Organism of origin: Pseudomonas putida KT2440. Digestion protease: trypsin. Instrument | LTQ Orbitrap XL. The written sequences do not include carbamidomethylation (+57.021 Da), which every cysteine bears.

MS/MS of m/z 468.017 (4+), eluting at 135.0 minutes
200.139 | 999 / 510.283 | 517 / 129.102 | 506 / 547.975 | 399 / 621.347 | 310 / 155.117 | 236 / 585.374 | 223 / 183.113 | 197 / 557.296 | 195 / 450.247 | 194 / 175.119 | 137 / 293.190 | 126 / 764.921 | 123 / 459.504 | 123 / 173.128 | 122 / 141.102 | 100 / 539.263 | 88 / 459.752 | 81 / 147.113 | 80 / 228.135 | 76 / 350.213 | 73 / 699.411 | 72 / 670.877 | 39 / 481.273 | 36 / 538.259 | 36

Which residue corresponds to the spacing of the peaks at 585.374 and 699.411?
A difference of 114.037 is observed; it matches asparagine (N), residue mass 114.043.

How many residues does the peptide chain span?
The peptide has 17 residues.

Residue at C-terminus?
Lysine, i.e. K.

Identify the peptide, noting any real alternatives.
NILSTVKDVAENPKNVK, probability 0.99

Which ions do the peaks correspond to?
129.102 is y(1)-H2O | 147.113 is y(1) | 200.139 is a(2) | 228.135 is b(2) | 293.190 is y(5)(2+) | 350.213 is y(6)(2+) | 450.247 is y(8)(2+) | 481.273 is y(13)(3+) | 510.283 is y(14)(3+) | 547.975 is y(15)(3+) | 557.296 is y(10)(2+) | 585.374 is y(5) | 621.347 is y(11)(2+) | 670.877 is y(12)(2+) | 699.411 is y(6) | 764.921 is y(14)(2+)

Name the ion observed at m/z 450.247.
You are looking at y(8)(2+) at m/z 450.247, which corresponds to the last 8 residues (AENPKNVK), charge 2+.

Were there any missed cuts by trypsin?
2 altogether: after K7 and K14.